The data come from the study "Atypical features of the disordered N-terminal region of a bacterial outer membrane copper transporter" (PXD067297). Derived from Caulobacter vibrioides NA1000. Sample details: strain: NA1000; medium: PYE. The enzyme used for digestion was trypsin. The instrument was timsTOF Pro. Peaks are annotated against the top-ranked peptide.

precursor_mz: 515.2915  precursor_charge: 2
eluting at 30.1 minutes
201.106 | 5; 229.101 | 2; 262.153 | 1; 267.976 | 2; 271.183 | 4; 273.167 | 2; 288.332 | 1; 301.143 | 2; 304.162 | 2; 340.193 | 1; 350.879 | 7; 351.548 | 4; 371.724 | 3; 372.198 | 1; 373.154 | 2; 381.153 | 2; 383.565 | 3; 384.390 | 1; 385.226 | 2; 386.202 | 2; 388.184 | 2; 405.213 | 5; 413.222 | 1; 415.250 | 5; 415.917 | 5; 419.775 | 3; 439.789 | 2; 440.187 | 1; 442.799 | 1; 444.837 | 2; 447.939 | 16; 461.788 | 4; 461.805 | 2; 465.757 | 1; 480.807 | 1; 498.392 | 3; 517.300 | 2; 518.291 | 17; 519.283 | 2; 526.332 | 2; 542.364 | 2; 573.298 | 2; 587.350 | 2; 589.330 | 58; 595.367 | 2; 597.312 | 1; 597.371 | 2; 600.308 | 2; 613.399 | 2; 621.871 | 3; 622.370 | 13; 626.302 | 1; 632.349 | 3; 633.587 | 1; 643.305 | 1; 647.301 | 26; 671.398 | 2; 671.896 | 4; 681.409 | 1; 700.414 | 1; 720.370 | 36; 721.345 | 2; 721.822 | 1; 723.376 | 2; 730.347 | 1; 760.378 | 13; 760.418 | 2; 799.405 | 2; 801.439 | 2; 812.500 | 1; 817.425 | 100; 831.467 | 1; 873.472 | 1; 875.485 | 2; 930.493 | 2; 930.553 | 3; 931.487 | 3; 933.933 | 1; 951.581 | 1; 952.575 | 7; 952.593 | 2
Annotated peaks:
y(2) +ER	304.16
y(3) +T	405.21
y(4) +I	518.29
y(5) +A	589.33
y(6) +M	720.37
y(7) +P	817.43
y(8) +L	930.49
y(8)^2	465.76
y(3)-NH3	388.18
y(7)-H2O	799.41
PM-CO internal	201.11
PM internal	229.10
LPMA internal	413.22
Sequences that fit:
  VLPMAITER: 0.99
PTMs: none; Calculated mass: 1028.5689 Da; Error: -0.4 ppm; Explained intensity: 53%; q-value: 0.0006; Source protein: TonB-dependent outer membrane receptor (CCNA_01155, A0A0H3C8S1); Protein positions: 147-155; Taxon: Caulobacter vibrioides; Precursor neutral mass: 1028.568 Da; Peptide ends: one end was not made by the enzyme; Order taken from the database: E8-R9